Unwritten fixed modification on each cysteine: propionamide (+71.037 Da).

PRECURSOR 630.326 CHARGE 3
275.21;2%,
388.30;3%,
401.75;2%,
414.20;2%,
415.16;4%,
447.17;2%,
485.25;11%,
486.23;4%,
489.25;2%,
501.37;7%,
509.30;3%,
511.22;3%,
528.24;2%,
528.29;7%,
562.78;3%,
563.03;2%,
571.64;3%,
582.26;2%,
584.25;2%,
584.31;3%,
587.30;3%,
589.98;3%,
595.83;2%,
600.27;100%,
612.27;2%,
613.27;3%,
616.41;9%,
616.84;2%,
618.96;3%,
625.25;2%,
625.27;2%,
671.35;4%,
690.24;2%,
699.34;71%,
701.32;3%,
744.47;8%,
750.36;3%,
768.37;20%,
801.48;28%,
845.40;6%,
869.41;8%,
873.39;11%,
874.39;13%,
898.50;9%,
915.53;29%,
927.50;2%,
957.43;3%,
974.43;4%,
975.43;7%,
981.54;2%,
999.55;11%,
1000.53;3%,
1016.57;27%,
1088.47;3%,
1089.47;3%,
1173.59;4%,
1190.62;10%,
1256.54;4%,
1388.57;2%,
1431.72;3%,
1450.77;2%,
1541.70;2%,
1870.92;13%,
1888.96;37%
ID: DRVNDVCTNGQDLIKK 99%
Formula: C77H133N25O28S | Calculated mass: 1887.9473 Da | Explained intensity: 74% | Bond coverage: 11 of 15 | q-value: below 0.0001 | Source protein: Spectrin alpha chain, non-erythrocytic 1 (SPTAN1, Q13813) | Organism: Homo sapiens | Stretches of unproven order: D1-N4
Marked peaks:
mz,ion
275.21,y2
388.30,y3
501.37,y4
616.41,y5
744.47,y6
801.48,y7
915.53,y8
1016.57,y9
1190.62,y10
485.25,b4
600.27,b5
699.34,b6
873.39,b7
974.43,b8
1088.47,b9
1388.57,b12
898.50,y8-NH3
999.55,y9-NH3
1173.59,y10-NH3
587.30,y10-NH3²⁺
582.26,b5-H2O
1256.54,b11-NH3
845.40,a7
1888.96,prec
414.20,GQDL internal
447.17,CTNG internal
1089.47,b9 13C

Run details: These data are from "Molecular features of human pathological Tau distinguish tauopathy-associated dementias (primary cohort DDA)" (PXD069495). Organism(s): Homo sapiens. Sample details: material: cerebral cortex; clinical group: Alzheimer disease; extract: sarkosyl-insoluble fraction. Protease: trypsin. Acquisition was done on timsTOF Pro.